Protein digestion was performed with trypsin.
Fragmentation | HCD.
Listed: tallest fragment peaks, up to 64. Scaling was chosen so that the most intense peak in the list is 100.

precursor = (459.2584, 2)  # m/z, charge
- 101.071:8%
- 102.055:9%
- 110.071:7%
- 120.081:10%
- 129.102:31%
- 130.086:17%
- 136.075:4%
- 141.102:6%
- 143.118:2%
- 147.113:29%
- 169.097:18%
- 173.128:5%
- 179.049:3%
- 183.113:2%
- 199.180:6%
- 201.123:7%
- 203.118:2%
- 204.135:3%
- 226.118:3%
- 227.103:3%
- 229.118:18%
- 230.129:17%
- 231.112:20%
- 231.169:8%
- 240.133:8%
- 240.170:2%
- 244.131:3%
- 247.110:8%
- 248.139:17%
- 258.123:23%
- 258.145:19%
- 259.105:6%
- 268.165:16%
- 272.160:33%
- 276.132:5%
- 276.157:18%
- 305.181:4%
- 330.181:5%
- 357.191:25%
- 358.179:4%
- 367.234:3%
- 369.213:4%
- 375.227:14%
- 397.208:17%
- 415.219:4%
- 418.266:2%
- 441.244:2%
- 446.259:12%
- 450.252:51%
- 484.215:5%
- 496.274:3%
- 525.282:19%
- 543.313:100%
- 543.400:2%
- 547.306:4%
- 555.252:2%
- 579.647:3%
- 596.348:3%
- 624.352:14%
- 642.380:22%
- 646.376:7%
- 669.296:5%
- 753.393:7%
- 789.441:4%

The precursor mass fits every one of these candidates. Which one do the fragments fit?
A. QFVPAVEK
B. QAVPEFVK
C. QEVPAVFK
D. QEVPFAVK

A, QFVPAVEK. Matched b and y ions: 9 for A, 2 for B, 2 for C and 2 for D.

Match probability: 99%
Fragment assignments: 147.113 = y1 +K, 276.157 = y2 +E, 375.227 = y3 +V, 446.259 = y4 +A, 543.313 = y5 +P, 272.160 = y5 2+, 642.380 = y6 +V, 789.441 = y7 +F, 276.132 = b2 +QF, 129.102 = y1-H2O, 130.086 = y1-NH3, 258.145 = y2-H2O, 258.123 = b2-H2O, 259.105 = b2-NH3, 357.191 = b3-H2O, 358.179 = b3-NH3, 525.282 = b5-H2O, 624.352 = b6-H2O, 753.393 = b7-H2O, 101.071 = a1, 248.139 = a2, 450.252 = p-H2O 2+, 141.102 = int PA-CO, 169.097 = int PA, 201.123 = int VE-CO, 229.118 = int VE, 268.165 = int VPA, 367.234 = int VPAV, 397.208 = int PAVE, 102.055 = imm E, 120.081 = imm F